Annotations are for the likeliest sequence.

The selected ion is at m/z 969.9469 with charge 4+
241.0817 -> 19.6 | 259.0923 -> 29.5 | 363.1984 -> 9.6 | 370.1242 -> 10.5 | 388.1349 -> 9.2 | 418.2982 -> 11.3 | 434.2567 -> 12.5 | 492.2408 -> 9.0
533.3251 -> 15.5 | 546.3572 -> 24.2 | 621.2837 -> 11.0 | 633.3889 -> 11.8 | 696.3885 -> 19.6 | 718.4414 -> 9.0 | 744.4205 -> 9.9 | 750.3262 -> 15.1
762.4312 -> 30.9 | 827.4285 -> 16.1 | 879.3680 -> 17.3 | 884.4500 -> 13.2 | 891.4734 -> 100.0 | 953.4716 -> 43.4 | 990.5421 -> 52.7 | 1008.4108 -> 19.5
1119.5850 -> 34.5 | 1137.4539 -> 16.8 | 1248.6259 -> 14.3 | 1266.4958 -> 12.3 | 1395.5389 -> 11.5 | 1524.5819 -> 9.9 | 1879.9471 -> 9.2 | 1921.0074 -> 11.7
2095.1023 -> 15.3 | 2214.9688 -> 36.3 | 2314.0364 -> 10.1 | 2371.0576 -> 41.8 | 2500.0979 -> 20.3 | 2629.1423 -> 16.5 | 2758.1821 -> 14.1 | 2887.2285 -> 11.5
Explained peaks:
- 363.1984: y3 +TSR
- 492.2408: y4 +E
- 621.2837: y5 +E
- 750.3262: y6 +E
- 879.3680: y7 +E
- 1008.4108: y8 +E
- 1137.4539: y9 +E
- 1266.4958: y10 +E
- 1395.5389: y11 +E
- 1524.5819: y12 +E
- 2214.9688: y15 +K(+304.21)EE
- 2314.0364: y16 +V
- 2371.0576: y17 +G
- 2500.0979: y18 +E
- 2629.1423: y19 +E
- 2758.1821: y20 +E
- 2887.2285: y21 +E
- 418.2982: b1 +(+304.21)-L
- 546.3572: b2 +Q
- 633.3889: b3 +S
- 762.4312: b4 +E
- 891.4734: b5 +E
- 990.5421: b6 +V
- 1119.5850: b7 +E
- 1248.6259: b8 +E
- 2095.1023: b13
- 744.4205: b4-H2O
- 241.0817: int EE-H2O
- 259.0923: int EE
- 370.1242: int EEE-H2O
- 388.1349: int EEE
- 718.4414: int EGVK(+304.21)
Proposed sequence: (+304.21)-LQSEEVEEEEGVK(+304.21)EEEEEEEEEEETSR
How sure: 99%
PTMs: a TMTpro tag on the N-terminus and a TMTpro tag on K13
Formula: C146[13C]14H252N34[15N]4O72
Protein match: Calcium/calmodulin-dependent protein kinase type IV (Camk4, P13234)
Protein positions: 390-416
Neutral mass: 3875.758 Da
Residues whose order the peaks leave open: T25-R27

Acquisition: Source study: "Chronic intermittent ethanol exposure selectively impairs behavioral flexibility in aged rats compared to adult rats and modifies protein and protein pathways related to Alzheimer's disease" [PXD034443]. organism=Rattus norvegicus. Sample conditions: material: hippocampus; time: aged (70 weeks old at start); tmt mix: ethanol gavage and water gavage rats; fraction: 20. Digest: trypsin. Recorded on Q Exactive HF.